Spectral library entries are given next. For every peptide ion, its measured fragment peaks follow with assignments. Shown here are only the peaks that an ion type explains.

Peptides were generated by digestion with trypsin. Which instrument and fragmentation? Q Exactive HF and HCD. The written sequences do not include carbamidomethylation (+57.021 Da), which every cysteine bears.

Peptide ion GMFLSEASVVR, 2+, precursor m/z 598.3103
120.0807: 1.000 "imm. F"
141.0658: 0.016 "internal AS-H2O"
158.0924: 0.021 "y1-NH3"
159.0763: 0.013 "internal AS"
161.0743: 0.164 "a2"
173.1285: 0.088 "internal LS-CO"
175.1190: 0.163 "y1"
183.1134: 0.019 "internal LS-H2O"
187.1061: 0.014 "internal SV"
189.0692: 0.155 "b2"
201.1237: 0.055 "internal LS"
217.0806: 0.015 "internal SE"
233.1650: 0.155 "internal FL-CO"
257.1626: 0.035 "y2-NH3"
261.1612: 0.045 "internal FL"
274.1873: 0.031 "y2"
336.1380: 0.166 "b3"
348.1934: 0.014 "internal FLS"
373.2571: 0.017 "y3"
460.2903: 0.068 "y4"
531.3260: 0.169 "y5"
660.3682: 0.158 "y6"
729.3899: 0.034 "y7-H2O"
747.3996: 0.773 "y7"
842.4790: 0.025 "y8-H2O"
860.4850: 0.299 "y8"
1007.5523: 0.147 "y9"
ID confidence: 99%

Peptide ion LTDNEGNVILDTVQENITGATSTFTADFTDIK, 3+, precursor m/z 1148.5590
120.0808: 0.340 "imm. F"
129.1024: 0.240 "y1-H2O"
130.0863: 0.261 "y1-NH3"
147.1128: 0.521 "y1"
159.0763: 0.145 "internal TG"
187.1439: 0.195 "a2"
200.1395: 0.184 "internal VQ-CO"
201.1238: 0.139 "internal TV"
215.1393: 0.242 "b2"
226.0824: 0.132 "internal NE-H2O"
228.1345: 0.335 "internal VQ"
230.1141: 0.252 "internal TGA"
244.0931: 0.303 "internal NE"
258.1089: 0.482 "internal QE"
260.1971: 0.433 "y2"
312.1551: 0.273 "b3-H2O"
329.1825: 0.197 "internal TVQ"
330.1668: 0.182 "b3"
357.1757: 0.191 "internal VQE"
372.1502: 0.456 "internal QEN"
375.2253: 0.274 "y3"
400.1816: 0.121 "internal EGNV"
444.2086: 0.221 "b4"
476.2733: 0.356 "y4"
485.2343: 0.144 "internal QENI"
555.2368: 0.121 "b5-H2O"
556.2229: 0.168 "b5-NH3"
573.2524: 0.485 "b5"
623.3436: 0.623 "y5"
630.2731: 0.182 "b6"
727.2874: 0.342 "b7-NH3"
738.3664: 0.614 "y6"
744.3141: 0.236 "b7"
809.4018: 0.531 "y7"
815.3917: 0.171 "a8"
825.3768: 0.239 "b8-H2O"
826.3600: 0.901 "b8-NH3"
843.3865: 0.878 "b8"
910.4531: 0.776 "y8"
938.4516: 0.232 "b9-H2O"
939.4445: 0.573 "b9-NH3"
956.4683: 0.611 "b9"
1052.5211: 0.230 "b10-NH3"
1057.5212: 0.649 "y9"
1069.5533: 0.285 "b10"
1158.5684: 0.522 "y10"
1184.5806: 0.223 "b11"
1227.5946: 0.123 "y11-H2O"
1245.6017: 0.793 "y11"
1267.6188: 0.161 "b12-H2O"
1285.6334: 0.131 "b12"
1346.6492: 0.765 "y12"
1417.6858: 0.265 "y13"
1456.6973: 0.138 "y14-H2O"
1474.7087: 0.780 "y14"
1575.7579: 1.000 "y15"
ID confidence: 99%

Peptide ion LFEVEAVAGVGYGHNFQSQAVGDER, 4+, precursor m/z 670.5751
120.0808: 1.000 "imm. F"
136.0757: 0.699 "imm. Y"
158.0921: 0.102 "y1-NH3"
175.1190: 0.570 "y1"
228.1349: 0.121 "internal VAG"
233.1649: 0.417 "a2"
261.1594: 0.269 "b2"
300.1568: 0.119 "internal VEA"
304.1622: 0.640 "y2"
390.2023: 0.166 "b3"
429.1979: 0.074 "internal EVEA"
476.2098: 0.386 "y4"
575.2790: 0.335 "y5"
618.3152: 0.067 "b5"
646.3169: 0.424 "y6"
689.3535: 0.216 "b6"
694.3198: 0.073 "y12++"
757.3588: 0.072 "y7-NH3"
763.3754: 0.067 "b15-H2O++"
774.3796: 0.087 "y7"
788.4239: 0.095 "b7"
804.3535: 0.117 "y14++"
832.8762: 0.073 "y15++"
833.3758: 0.099 "y15++ isotope"
837.4083: 0.074 "b16-NH3++"
861.4099: 0.188 "y8"
916.4714: 0.099 "b9"
989.4684: 0.133 "y9"
1136.5375: 0.099 "y10"
1250.5779: 0.138 "y11"
ID confidence: 99%

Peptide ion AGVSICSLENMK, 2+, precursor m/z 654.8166
129.0660: 0.184 "b2"
129.1023: 0.777 "y1-H2O"
130.0864: 0.227 "y1-NH3"
133.0430: 0.157 "imm. C(cam)"
147.1129: 0.430 "y1"
200.1396: 0.250 "a3"
226.1190: 0.202 "internal GVS-H2O"
228.1346: 0.463 "b3"
244.1298: 0.224 "internal GVS"
278.1540: 0.112 "y2"
297.1565: 0.404 "b4-H2O"
315.1673: 0.240 "b4"
361.1535: 0.134 "internal SIC"
375.1729: 0.085 "y3-NH3"
392.1970: 0.311 "y3"
490.1951: 0.092 "internal CSLE"
503.2255: 0.076 "y4-H2O"
521.2397: 0.234 "y4"
863.3709: 0.059 "y7-H2O"
864.3594: 0.129 "y7-NH3"
881.3862: 1.000 "y7"
994.4634: 0.298 "y8"
1063.4985: 0.059 "y9-H2O"
1064.5000: 0.067 "y9-H2O isotope"
1081.4988: 0.546 "y9"
ID confidence: 99%

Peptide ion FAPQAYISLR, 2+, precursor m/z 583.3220
120.0807: 1.000 "imm. F"
136.0755: 0.175 "imm. Y"
141.1024: 0.054 "internal AP-CO"
158.0928: 0.034 "y1-NH3"
169.0975: 0.031 "internal AP"
172.1068: 0.015 "internal QA-CO"
173.1284: 0.031 "internal IS-CO"
175.1189: 0.198 "y1"
183.1135: 0.015 "internal IS-H2O"
191.1178: 0.348 "a2"
198.1236: 0.194 "internal PQ-CO"
200.1031: 0.028 "internal QA"
201.1231: 0.035 "internal IS"
219.1128: 0.092 "b2"
226.1187: 0.521 "internal PQ"
288.2028: 0.055 "y2"
297.1558: 0.153 "internal APQ"
358.2123: 0.019 "y3-NH3"
375.2360: 0.103 "y3"
460.2207: 0.047 "internal PQAY"
474.2664: 0.015 "y8++"
488.3210: 0.096 "y4"
634.3619: 0.015 "y5-NH3"
651.3820: 0.209 "y5"
722.4200: 0.571 "y6"
833.4508: 0.110 "y7-NH3"
850.4793: 0.254 "y7"
947.5296: 0.249 "y8"
ID confidence: 99%

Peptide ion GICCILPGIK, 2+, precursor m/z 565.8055
129.1022: 0.612 "y1-H2O"
130.0860: 0.226 "y1-NH3"
133.0429: 0.607 "imm. C(cam)"
143.1179: 1.000 "a2"
147.1128: 0.450 "y1"
171.1130: 0.202 "b2"
260.1971: 0.119 "y2"
268.1655: 0.115 "internal LPG"
317.2193: 0.060 "y3"
331.1443: 0.057 "b3"
414.2712: 0.747 "y4"
434.1520: 0.151 "internal ICC"
527.3569: 0.171 "y5"
547.2416: 0.045 "internal ICCI"
640.4409: 0.140 "y6"
800.4733: 0.155 "y7"
960.5001: 0.129 "y8"
ID confidence: 99%